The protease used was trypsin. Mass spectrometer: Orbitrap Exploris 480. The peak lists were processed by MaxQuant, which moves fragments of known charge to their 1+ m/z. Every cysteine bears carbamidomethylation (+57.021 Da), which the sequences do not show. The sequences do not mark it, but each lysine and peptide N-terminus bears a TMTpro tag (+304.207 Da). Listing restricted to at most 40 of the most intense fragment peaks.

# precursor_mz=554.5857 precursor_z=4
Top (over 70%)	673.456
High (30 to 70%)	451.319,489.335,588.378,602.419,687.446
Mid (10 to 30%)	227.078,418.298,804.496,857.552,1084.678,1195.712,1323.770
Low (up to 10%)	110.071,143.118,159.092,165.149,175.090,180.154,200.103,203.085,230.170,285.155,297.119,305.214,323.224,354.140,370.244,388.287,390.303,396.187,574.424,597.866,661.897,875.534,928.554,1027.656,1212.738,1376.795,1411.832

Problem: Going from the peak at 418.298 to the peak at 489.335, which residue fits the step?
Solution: Observed 71.037, residue mass 71.037, matched to alanine (A).

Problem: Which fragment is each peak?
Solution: b4 673.46, y2 588.38, b3 602.42, b2 489.34, y3 687.45, y1 451.32, y8 1084.68, y5 857.55, b5 804.50, b1 418.30, y9-NH3 1195.71, y10-NH3 1323.77, imm(H) 110.07, internal AM 203.09, b6 875.53, internal GGIG 285.16, y9 1212.74, y11 1411.83, internal AM-CO 175.09, y7 1027.66, intact tag 305.21, internal AQ 200.10, a1 390.30, a3 574.42

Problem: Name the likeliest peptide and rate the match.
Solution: LAIAMAQQGGIGIVHK
Estimated confidence: 99%
Close rivals: n/a

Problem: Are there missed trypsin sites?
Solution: None were missed.